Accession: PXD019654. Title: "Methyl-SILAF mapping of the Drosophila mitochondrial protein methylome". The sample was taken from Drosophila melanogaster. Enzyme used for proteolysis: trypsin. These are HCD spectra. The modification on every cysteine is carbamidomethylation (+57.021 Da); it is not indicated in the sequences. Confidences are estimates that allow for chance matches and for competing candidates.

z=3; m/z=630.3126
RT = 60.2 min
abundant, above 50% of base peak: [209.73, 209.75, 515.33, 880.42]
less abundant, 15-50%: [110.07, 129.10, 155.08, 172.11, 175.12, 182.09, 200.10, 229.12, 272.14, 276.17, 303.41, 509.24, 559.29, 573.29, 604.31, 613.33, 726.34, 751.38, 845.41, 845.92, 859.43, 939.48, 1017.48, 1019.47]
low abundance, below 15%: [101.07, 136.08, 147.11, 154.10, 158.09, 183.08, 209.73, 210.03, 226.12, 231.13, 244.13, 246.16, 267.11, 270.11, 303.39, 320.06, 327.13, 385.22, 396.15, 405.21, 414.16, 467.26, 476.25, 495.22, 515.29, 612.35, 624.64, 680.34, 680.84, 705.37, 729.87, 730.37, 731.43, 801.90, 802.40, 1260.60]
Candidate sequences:
1. QASGSVVDKHEFQAETR | 99%
Formula: C79H125N25O29
Theoretical neutral mass: 1887.9075 Da
Mass error: +4.5 ppm
Bond coverage: 14 of 16
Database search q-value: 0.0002
Source protein: Heat shock protein 75 kDa, mitochondrial (Trap1, A1Z6L9)
Location: 57-73
Residues the ladder does not order: Q1-A2, G4-S5
Fragment annotation: 175.12 -> y1 | 276.17 -> y2 | 405.21 -> y3 | 476.25 -> y4 | 604.31 -> y5 | 751.38 -> y6 | 880.42 -> y7 | 1017.48 -> y8 | 509.24 -> y8++ | 573.29 -> y9++ | 1260.60 -> y10 | 680.34 -> y11++ | 729.87 -> y12++ | 801.90 -> y14++ | 845.41 -> y15++ | 200.10 -> b2 | 158.09 -> y1-NH3 | 182.09 -> b2-H2O | 183.08 -> b2-NH3 | 270.11 -> b3-NH3 | 327.13 -> b4-NH3 | 414.16 -> b5-NH3 | 726.34 -> b8-H2O | 101.07 -> a1 | 172.11 -> a2 | 624.64 -> precursor-NH3+++ | 244.13 -> int DK | 267.11 -> int HE | 110.07 -> H immonium | 680.84 -> y11++ iso1 | 730.37 -> y12++ iso1 | 802.40 -> y14++ iso1 | 845.92 -> y15++ iso1